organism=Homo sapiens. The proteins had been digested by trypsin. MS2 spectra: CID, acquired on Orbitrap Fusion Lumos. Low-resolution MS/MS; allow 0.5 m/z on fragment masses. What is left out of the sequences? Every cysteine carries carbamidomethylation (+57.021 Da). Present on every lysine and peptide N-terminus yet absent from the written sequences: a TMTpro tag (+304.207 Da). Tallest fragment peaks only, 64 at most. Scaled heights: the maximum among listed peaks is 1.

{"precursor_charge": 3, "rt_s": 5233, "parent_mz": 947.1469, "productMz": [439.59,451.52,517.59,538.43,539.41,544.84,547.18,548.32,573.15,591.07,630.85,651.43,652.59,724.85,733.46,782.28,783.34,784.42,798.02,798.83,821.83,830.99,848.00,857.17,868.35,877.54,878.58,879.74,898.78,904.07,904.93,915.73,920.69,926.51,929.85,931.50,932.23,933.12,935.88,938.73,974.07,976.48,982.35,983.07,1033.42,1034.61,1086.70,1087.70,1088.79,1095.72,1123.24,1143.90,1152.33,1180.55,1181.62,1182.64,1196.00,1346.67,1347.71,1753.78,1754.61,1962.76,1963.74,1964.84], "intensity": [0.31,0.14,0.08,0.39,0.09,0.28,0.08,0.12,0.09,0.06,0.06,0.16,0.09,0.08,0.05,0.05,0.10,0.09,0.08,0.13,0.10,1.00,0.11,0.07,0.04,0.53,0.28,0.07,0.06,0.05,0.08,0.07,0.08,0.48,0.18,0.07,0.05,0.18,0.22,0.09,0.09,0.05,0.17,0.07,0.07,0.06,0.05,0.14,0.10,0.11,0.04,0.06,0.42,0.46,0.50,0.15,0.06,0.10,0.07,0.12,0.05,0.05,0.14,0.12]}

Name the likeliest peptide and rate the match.
NQGEENGFPDSTGDPLPEISK
Reliability: 0.99

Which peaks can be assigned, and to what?
mz,ion
877.54,y_5
1180.55,b_8
538.43,y_2
439.59,y_5++
878.58,y_5 M+1
982.35,b_16++
651.43,y_3
451.52,y_1
1087.70,y_7
1088.79,y_7 M+1
539.41,y_2 M+1
652.59,y_3 M+1
724.85,y_11++
547.18,b_2
1033.42,b_7
904.07,y_14++
976.48,b_6
733.46,b_4